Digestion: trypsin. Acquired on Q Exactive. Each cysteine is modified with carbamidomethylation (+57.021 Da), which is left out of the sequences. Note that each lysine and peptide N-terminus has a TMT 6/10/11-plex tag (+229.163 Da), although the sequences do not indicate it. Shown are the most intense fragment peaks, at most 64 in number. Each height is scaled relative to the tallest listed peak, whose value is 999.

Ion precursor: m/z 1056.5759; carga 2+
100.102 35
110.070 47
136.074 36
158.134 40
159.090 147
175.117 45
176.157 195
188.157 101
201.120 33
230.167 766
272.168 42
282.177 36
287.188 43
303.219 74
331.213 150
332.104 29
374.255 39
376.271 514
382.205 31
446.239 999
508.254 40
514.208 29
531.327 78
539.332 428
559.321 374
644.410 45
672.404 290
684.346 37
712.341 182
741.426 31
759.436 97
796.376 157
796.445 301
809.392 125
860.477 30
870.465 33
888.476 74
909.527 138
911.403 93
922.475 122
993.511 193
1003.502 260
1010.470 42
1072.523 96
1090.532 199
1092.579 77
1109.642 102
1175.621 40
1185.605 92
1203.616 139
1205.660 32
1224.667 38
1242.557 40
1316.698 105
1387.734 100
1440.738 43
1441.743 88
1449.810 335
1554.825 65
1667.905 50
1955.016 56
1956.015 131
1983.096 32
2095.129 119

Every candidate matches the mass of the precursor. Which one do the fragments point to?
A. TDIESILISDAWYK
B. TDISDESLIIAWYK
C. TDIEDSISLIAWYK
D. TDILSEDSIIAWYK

D
b and y ion matches: 10 for A, 11 for B, 13 for C and 18 for D.

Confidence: 99%
Fragment matches: 136.074 [imm Y] | 159.090 [imm W] | 201.120 [LS internal] | 230.167 [cleaved tag] | 303.219 [a1] | 331.213 [b1] | 332.104 [SED internal] | 376.271 [y1] | 446.239 [b2] | 531.327 [a3] | 539.332 [y2] | 559.321 [b3] | 644.410 [a4] | 672.404 [b4] | 741.426 [b5-18] | 759.436 [b5] | 796.445 [y4] | 860.477 [a6] | 870.465 [b6-18] | 888.476 [b6] | 909.527 [y5] | 1003.502 [b7] | 1072.523 [b8-18] | 1090.532 [b8] | 1109.642 [y7] | 1175.621 [a9] | 1185.605 [b9-18] | 1203.616 [b9] | 1224.667 [y8] | 1316.698 [b10] | 1387.734 [b11] | 1440.738 [y10]